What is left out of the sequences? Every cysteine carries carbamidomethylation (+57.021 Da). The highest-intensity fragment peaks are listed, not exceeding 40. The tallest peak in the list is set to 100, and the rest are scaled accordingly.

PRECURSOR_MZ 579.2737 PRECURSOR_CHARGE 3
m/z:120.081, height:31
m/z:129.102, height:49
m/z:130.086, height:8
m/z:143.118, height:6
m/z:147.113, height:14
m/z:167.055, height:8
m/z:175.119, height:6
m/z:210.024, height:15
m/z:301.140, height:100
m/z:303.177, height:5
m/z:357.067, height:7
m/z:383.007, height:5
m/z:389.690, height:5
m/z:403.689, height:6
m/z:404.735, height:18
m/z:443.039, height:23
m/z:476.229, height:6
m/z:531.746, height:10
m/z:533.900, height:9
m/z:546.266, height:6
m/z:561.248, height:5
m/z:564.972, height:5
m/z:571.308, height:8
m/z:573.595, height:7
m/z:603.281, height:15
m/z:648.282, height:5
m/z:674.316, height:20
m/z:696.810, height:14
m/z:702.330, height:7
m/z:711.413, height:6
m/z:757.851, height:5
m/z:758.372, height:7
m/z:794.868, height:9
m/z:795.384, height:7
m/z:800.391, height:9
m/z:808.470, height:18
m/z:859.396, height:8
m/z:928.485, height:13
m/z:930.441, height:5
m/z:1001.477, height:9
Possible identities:
- FGQGAHHAAGQAGNEAGR: confident, 99%
Chemical formula: C71H106N28O24; Calculated monoisotopic mass: 1734.7935 Da; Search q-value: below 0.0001; Species: Homo sapiens; Precursor neutral mass: 1734.799 Da
Ions assigned: immonium F at 120.081, y1+ at 175.119, y3+ at 303.177, b8++ at 403.689, b11++ at 531.746, y5+ at 546.266, y12-NH3++ at 561.248, parent-NH3+++ at 573.595, y6+ at 603.281, y7+ at 674.316, y15++ at 702.330, y16-NH3++ at 757.851, y17++ at 794.868, y9+ at 859.396, y10+ at 930.441, y11+ at 1001.477
Likely co-fragmented peptide: AVAREESGKPGAHVTVK, charge 3, m/z 579.32; its peaks: y1+ at 147.113, y7+ at 711.413, b8+ at 800.391, y8+ at 808.470, b9+ at 928.485

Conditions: Species listed for the study: Homo sapiens and Mus musculus. Protease: trypsin. Instrument: Q Exactive.